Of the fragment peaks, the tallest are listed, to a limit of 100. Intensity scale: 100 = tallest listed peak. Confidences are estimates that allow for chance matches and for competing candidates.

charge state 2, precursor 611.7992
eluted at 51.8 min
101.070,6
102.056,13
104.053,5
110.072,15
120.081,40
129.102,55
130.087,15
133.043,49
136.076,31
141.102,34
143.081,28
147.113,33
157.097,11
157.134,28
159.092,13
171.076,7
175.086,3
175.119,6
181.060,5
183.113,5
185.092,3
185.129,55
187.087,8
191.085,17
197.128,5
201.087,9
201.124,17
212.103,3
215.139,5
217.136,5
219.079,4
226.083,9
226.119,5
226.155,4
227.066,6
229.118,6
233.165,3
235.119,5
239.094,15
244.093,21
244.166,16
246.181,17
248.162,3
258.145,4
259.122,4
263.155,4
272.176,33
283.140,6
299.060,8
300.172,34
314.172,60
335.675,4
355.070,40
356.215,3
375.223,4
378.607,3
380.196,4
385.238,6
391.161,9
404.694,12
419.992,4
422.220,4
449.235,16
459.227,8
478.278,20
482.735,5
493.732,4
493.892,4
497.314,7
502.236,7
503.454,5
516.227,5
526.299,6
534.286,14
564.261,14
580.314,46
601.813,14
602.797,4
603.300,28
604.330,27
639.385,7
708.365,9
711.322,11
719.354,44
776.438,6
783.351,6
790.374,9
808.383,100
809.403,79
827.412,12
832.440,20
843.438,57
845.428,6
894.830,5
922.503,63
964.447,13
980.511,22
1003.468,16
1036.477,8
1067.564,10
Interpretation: QDFIDGTAEVK, secure, 99%
Modified residues: none | Molecular formula: C53H83N13O20 | Monoisotopic mass: 1221.5877 Da | Share of listed intensity explained: 20% | Bond coverage: 7 of 10 | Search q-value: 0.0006 | Order not fixed by the main ion series: Q1-D2, G6-A8
Peak labels: 101.07 -> a1, 102.06 -> imm(E), 120.08 -> imm(F), 129.10 -> y1-H2O, 130.09 -> y1-NH3, 147.11 -> y1, 226.08 -> b2-H2O, 227.07 -> b2-NH3, 244.09 -> b2, 246.18 -> y2, 375.22 -> y3, 391.16 -> b3, 602.80 -> p-H2O++, 604.33 -> y6, 719.35 -> y7, 832.44 -> y8

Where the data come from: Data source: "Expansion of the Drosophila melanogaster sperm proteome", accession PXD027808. Origin (species): Drosophila melanogaster. Experimental condition: strain: w1118; material: sperm from seminal vesicles; time: 7 days old; medium: cornmeal medium. Cleaved with trypsin. MS/MS acquired on Q Exactive.